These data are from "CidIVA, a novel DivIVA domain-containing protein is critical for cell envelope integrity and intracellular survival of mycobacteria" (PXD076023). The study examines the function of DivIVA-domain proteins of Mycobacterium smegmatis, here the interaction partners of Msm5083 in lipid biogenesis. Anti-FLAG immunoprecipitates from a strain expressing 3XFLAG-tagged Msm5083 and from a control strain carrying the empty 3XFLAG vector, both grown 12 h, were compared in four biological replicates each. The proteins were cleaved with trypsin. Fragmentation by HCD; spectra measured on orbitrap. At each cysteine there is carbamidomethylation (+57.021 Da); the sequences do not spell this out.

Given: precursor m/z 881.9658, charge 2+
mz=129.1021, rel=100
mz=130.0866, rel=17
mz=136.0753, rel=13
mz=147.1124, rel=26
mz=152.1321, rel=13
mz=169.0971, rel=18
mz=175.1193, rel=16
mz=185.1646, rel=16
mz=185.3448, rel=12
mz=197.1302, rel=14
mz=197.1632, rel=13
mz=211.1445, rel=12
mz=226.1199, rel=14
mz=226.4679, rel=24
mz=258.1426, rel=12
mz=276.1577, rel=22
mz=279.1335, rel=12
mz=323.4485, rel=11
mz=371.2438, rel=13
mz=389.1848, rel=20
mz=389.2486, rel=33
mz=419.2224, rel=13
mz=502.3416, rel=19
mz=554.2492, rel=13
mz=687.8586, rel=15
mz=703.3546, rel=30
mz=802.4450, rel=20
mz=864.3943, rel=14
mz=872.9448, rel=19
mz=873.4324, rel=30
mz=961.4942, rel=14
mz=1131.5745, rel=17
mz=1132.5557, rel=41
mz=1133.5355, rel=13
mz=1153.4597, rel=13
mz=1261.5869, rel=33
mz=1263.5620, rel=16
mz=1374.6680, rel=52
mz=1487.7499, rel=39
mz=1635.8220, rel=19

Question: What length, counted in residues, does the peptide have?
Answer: Its length is 15 residues.

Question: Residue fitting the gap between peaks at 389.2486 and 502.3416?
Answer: The step is 113.0930; leucine or isoleucine (L/I) has residue mass 113.0841 and matches it.

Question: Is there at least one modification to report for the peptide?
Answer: No modification to report.

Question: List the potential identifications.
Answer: KFLLENTDVANEIEK, 0.99

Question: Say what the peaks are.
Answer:
m/z 129.1021: y(1)-18
m/z 130.0866: y(1)-17
m/z 147.1124: y(1)
m/z 258.1426: y(2)-18
m/z 276.1577: y(2)
m/z 371.2438: b(3)-18
m/z 389.2486: b(3)
m/z 502.3416: b(4)
m/z 687.8586: b(12)^2
m/z 703.3546: y(6)
m/z 802.4450: y(7)
m/z 872.9448: precursor-18^2
m/z 961.4942: b(8)
m/z 1132.5557: y(10)
m/z 1261.5869: y(11)
m/z 1374.6680: b(12)
m/z 1487.7499: b(13)

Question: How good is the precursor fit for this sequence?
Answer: The calculated value is m/z 881.9647, and the resulting error is +1.2 ppm.